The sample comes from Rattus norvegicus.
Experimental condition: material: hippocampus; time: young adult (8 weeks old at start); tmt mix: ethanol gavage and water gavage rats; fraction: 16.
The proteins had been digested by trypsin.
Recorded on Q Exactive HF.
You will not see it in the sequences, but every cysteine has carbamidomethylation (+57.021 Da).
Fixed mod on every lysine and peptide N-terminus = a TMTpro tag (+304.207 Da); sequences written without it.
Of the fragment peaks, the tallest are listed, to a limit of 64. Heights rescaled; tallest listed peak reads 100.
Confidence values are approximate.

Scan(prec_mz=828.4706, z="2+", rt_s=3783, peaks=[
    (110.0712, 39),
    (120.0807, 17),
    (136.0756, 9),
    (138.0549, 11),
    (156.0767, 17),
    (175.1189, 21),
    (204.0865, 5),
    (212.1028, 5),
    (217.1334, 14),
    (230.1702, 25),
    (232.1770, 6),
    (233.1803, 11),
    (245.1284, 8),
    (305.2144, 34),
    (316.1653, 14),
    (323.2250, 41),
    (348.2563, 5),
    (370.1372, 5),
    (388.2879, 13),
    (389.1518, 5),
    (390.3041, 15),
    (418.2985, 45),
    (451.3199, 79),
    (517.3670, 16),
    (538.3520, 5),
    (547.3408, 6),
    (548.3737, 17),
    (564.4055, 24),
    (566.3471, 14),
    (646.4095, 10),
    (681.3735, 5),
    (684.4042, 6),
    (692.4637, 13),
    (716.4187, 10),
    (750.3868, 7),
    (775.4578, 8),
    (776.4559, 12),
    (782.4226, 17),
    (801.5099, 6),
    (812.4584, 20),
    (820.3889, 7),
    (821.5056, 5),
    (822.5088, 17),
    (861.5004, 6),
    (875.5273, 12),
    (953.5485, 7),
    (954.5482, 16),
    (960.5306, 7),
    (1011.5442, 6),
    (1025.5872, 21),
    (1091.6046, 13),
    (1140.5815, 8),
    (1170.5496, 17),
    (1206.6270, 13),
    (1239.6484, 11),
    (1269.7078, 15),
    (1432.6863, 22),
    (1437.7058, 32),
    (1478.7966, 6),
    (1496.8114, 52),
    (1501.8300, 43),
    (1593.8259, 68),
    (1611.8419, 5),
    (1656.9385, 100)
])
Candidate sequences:
* LVEEVTDDK (confidence 0.99)
Formula: C60[13C]14H124N12[15N]4O25
Precursor mass error: -0.5 ppm
Bonds covered: 8 of 8
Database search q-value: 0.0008
Precursor neutral mass: 1654.927 Da
Residues whose order the peaks leave open: none
Peak assignments: 451.3199 [y1]; 418.2985 [b1]; 305.2144 [intact tag]; 782.4226 [y4]; 517.3670 [b2]; 390.3041 [a1]; 566.3471 [y2]; 646.4095 [b3]; 775.4578 [b4]; 681.3735 [y3]